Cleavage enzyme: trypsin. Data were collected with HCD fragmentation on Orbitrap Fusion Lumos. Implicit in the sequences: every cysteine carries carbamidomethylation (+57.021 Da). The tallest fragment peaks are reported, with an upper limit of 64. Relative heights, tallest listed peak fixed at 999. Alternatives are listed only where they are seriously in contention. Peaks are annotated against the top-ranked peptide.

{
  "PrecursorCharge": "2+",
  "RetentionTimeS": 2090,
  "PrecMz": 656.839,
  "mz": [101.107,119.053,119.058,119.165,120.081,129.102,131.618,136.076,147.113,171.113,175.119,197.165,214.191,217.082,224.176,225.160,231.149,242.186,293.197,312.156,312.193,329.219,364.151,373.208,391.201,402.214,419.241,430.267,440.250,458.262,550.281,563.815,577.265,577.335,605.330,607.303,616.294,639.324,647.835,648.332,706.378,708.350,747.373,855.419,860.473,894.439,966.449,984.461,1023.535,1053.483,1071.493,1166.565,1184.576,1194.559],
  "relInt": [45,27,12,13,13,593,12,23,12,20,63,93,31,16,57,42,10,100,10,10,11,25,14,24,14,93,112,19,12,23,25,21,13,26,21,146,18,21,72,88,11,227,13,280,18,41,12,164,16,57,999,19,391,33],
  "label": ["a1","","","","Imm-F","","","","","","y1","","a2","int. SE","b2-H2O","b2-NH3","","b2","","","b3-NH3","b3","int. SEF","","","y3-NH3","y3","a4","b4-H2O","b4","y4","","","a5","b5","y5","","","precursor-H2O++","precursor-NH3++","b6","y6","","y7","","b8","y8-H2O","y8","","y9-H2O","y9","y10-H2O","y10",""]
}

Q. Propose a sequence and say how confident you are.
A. KLSEFTGMPFR (almost certain, 99%)

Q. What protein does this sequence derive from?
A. Aspartate ammonia-lyase (aspA, A0A2M8TWL4), residues 256 to 266.

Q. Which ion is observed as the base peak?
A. Ion: y9. m/z: 1071.493. Corresponds to the last 9 residues (SEFTGMPFR), charge 1+.

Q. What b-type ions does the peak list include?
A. b2, b3, b4, b5, b6 and b8.

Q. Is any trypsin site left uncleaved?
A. No cut occurred after K1, so the count is 1.